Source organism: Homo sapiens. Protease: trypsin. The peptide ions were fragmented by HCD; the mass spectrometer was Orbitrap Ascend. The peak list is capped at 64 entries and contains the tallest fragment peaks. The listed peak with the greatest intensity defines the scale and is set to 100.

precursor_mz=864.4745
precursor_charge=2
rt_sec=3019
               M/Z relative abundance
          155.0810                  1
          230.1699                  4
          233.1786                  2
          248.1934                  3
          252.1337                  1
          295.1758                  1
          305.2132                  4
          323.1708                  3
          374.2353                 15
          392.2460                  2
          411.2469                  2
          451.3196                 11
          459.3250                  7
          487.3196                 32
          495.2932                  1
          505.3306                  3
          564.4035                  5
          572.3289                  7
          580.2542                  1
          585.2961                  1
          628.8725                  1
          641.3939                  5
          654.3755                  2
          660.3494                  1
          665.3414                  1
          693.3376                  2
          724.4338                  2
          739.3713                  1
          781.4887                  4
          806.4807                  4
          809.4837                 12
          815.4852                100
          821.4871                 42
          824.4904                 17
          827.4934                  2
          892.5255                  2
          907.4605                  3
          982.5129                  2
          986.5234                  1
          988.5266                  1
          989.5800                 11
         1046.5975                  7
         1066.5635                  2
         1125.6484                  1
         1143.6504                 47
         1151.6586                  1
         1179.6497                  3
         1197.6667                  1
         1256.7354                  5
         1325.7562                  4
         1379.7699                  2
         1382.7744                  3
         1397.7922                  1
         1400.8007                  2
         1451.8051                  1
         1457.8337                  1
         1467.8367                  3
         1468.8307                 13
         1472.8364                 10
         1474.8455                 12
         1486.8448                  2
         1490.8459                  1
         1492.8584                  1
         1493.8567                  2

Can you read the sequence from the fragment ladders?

In neutral form, the 2+ precursor at m/z 864.4745 has a mass of 1726.934 Da.

We read the y series from the C-terminus, starting from water plus a proton (19.018):
y1 451.3196: +432.3018 = K(+304.21)
y2 564.4035: +113.0839 = L/I
y3 724.4338: +160.0303 = C(+57.02)
y4 821.4871: +97.0533 = P
y5 892.5255: +71.0384 = A
y6 989.5800: +97.0545 = P
y7 1046.5975: +57.0175 = G
y8 1143.6504: +97.0529 = P
y9 1256.7354: +113.0850 = L/I
Beyond the last y ion, up to the whole peptide (MH+): 471.21 = S(+79.97) with the terminal +304.21

The b series goes from the N-terminus, and its starting value is a proton (1.007):
b ion 585.2961: +584.2888 = a gap, not read here
b ion 739.3713: +154.0752 = a gap (could be G + P, in either order)
b ion 907.4605: +168.0892 = a gap (could be A + P, in either order)

The matched peptide is [+304.2071]-S[+79.9663]LPGPAPC[+57.0215]LK[+304.2071], calculated mass 1726.934 Da. Note that the steps do not separate L from I.

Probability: 0.99
Annotation: 815.4852 -> precursor-H3PO4++; 1143.6504 -> y8; 821.4871 -> y4; 487.3196 -> b2-H3PO4; 809.4837 -> b6-H3PO4; 451.3196 -> y1; 989.5800 -> y6; 1046.5975 -> y7; 572.3289 -> y8++; 641.3939 -> b4-H3PO4; 1256.7354 -> y9; 564.4035 -> y2; 305.2132 -> intact tag; 1179.6497 -> b9-H3PO4; 323.1708 -> int. PGPA; 907.4605 -> b6; 1066.5635 -> b8-H3PO4; 892.5255 -> y5; 724.4338 -> y3; 628.8725 -> y9++; 739.3713 -> b4; 155.0810 -> int. PG; 585.2961 -> b2; 580.2542 -> int. PGPAPC[+57.0215]; 495.2932 -> y6++; 252.1337 -> int. PGP